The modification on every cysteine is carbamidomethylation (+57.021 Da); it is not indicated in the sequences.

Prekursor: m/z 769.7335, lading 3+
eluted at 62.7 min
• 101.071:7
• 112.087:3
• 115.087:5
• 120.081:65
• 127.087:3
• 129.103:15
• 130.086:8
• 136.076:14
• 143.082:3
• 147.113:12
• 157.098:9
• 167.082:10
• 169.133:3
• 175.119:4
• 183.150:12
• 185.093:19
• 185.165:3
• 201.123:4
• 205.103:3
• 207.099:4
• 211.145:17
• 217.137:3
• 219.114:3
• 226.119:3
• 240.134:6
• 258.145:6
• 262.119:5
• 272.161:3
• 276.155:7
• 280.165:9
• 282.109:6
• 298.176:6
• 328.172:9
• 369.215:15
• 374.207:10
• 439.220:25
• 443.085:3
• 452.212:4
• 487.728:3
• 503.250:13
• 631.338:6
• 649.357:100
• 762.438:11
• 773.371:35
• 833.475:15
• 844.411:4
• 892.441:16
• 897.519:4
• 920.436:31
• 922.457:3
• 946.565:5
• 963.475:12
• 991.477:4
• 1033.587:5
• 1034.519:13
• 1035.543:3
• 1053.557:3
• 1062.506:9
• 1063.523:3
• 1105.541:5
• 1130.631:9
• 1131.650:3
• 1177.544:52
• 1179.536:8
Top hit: GNRPSFNFAADPSIAIPLYEK
Probability correct: 99%
Other contenders: nothing close
Modified residues: none
Calculated monoisotopic mass: 2306.1695 Da
Precursor mass error: +4.0 ppm
From protein: D-aminoacyl-tRNA deacylase (dtd, A0A0B7GTI7)
Position in protein: 88-108
Measured neutral mass: 2306.179 Da
Marked peaks: imm(R-NH3) = 112.087, internal AA-CO = 115.087, imm(F) = 120.081, y1-H2O = 129.103, y1-NH3 = 130.086, imm(Y) = 136.076, internal AA = 143.082, y1 = 147.113, internal PS-CO = 157.098, internal PS-H2O = 167.082, internal IP-CO = 183.150, internal PS = 185.093, internal SI = 201.123, internal IP = 211.145, internal FA = 219.114, y2-H2O = 258.145, internal FN = 262.119, internal SIA = 272.161, y2 = 276.155, internal PSI-H2O = 280.165, internal PSI = 298.176, b3 = 328.172, internal PSIA = 369.215, internal PLY = 374.207, y3 = 439.220, b8-NH3^2 = 452.212, b9-NH3^2 = 487.728, internal PLYE = 503.250, y5-H2O = 631.338, y5 = 649.357, y6 = 762.438, b7 = 773.371, y7 = 833.475, a8 = 892.441, b8 = 920.436, y8 = 946.565, a9 = 963.475, b9 = 991.477, y9 = 1033.587, a10 = 1034.519, b10 = 1062.506, y10 = 1130.631, b11 = 1177.544

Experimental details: Recorded for this sample: material: cell pellet. Digested with trypsin. Mass spectrometer: Q Exactive.